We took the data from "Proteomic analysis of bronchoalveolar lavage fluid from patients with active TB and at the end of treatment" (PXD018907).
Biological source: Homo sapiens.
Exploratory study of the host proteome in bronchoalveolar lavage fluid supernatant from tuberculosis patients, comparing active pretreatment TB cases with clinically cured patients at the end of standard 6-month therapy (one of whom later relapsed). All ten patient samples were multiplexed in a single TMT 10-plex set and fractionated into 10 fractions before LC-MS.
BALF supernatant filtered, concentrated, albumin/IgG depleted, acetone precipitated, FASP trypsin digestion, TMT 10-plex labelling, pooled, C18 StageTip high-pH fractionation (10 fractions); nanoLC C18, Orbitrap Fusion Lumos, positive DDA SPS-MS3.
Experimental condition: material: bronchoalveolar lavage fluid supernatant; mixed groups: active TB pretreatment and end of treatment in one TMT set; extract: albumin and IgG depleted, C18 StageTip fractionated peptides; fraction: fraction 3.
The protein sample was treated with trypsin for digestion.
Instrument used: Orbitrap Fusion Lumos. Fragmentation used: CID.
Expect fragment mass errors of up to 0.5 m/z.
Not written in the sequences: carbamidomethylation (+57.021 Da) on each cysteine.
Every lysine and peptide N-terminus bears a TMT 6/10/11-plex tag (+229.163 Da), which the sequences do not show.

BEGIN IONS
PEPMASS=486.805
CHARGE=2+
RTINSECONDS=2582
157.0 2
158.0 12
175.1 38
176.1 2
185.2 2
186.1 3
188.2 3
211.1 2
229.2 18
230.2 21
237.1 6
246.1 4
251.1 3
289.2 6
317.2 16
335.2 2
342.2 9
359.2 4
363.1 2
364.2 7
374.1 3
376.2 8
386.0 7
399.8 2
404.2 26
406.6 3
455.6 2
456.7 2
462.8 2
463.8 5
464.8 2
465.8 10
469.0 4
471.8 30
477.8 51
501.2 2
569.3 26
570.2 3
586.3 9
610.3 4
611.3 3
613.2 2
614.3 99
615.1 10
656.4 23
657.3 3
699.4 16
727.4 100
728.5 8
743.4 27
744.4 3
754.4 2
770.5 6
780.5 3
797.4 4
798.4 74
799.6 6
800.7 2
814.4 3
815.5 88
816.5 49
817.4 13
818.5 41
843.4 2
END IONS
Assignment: SSPLIAR
Assignment confidence: 0.99
Formula: C40[13C]4H78N11[15N]O12 | Calculated mass: 971.5967 Da | Explained intensity: 61% | Backbone bonds with an ion: 6 of 6 | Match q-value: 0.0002 | Measured neutral mass: 971.595 Da | Order taken from the database: none
Assignments:
157.0,y1-H2O
158.0,y1-NH3
175.1,y1
229.2,y2-NH3
246.1,y2
289.2,a1
317.2,b1
342.2,y3-NH3
359.2,y3
376.2,a2
404.2,b2
477.8,p-H2O(2+)
501.2,b3
569.3,y5
570.2,y5 13C
586.3,a4
614.3,b4
615.1,b4 13C
656.4,y6
657.3,y6 13C
699.4,a5
727.4,b5
728.5,b5 13C
770.5,a6
780.5,b6-H2O
798.4,b6
799.6,b6 13C